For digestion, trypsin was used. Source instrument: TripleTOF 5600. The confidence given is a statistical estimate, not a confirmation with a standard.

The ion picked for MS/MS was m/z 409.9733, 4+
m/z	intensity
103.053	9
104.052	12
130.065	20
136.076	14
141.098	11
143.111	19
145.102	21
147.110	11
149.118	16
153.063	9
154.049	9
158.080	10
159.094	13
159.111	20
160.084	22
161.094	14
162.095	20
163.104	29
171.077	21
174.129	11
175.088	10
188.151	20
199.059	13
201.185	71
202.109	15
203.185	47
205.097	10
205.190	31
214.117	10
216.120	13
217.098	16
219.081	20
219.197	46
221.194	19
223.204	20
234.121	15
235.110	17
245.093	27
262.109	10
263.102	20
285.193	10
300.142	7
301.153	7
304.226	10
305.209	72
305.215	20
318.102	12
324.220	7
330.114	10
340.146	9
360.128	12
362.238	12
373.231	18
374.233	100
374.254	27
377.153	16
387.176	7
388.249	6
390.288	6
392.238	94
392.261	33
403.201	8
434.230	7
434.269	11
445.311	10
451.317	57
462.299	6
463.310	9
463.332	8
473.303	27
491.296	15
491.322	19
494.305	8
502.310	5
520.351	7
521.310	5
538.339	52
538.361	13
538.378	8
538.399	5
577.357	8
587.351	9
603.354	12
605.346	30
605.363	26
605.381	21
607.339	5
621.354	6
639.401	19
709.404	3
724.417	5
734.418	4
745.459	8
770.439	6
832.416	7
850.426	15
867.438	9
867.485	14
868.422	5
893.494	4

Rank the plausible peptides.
{"[iTRAQ8plex]-SVNFDMTSK[iTRAQ8plex]": "firm"}

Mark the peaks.
- y1, 451.32
- y3, 639.40
- y4, 770.44
- b1, 392.24
- b2, 491.32
- b3, 605.36
- b5, 867.44
- y5-NH3, 868.42
- y5-H2O 2+, 434.23
- b2-H2O, 473.30
- b3-H2O, 587.35
- b4-H2O, 734.42
- b5-NH3, 850.43
- a2, 463.31
- a3, 577.36
- imm M, 104.05
- intact tag, 305.22

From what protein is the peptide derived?
BRO1 domain-containing protein (PDCD6IP, A0ABI7WEA7), residues 575 to 583.

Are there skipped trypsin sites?
No, none.

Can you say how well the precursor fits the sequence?
The m/z should be 409.9761 in theory, so the error is -6.8 ppm.

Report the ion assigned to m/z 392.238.
m/z 392.238 is labelled b1, which refers to the first residue (S), charge 1+.